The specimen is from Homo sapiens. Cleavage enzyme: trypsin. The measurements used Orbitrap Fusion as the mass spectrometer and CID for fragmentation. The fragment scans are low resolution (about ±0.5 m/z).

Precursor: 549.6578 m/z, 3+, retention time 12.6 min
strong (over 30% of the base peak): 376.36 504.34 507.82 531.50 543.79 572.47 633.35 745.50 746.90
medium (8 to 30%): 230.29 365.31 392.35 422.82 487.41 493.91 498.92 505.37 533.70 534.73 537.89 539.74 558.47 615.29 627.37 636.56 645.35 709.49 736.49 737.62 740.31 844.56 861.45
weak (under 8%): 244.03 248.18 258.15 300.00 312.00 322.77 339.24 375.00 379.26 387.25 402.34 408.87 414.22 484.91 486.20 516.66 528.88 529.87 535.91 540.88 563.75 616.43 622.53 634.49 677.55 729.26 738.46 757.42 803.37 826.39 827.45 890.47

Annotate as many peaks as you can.
376.36 (y1 +K(tmt)); 504.34 (y2 +Q); 633.35 (y3 +E); 890.47 (y5 +SK(ac)); 757.42 (b5); 379.26 (b5++); 844.56 (b6 +S); 422.82 (b6++); 507.82 (b7++ +K(ac)); 572.47 (b8++ +E); 636.56 (b9++ +Q); 487.41 (y2-NH3); 498.92 (b7-H2O++); 627.37 (b4-NH3 or b9-H2O++); 543.79 (parent-H2O+++); 505.37 (y2 isotope); 634.49 (y3 isotope)

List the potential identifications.
(tmt)-RNSGLSK(ac)EQK(tmt) (99%)

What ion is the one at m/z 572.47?
m/z 572.47 is labelled b8++, which refers to the first 8 residues (RNSGLSKE), charge 2+.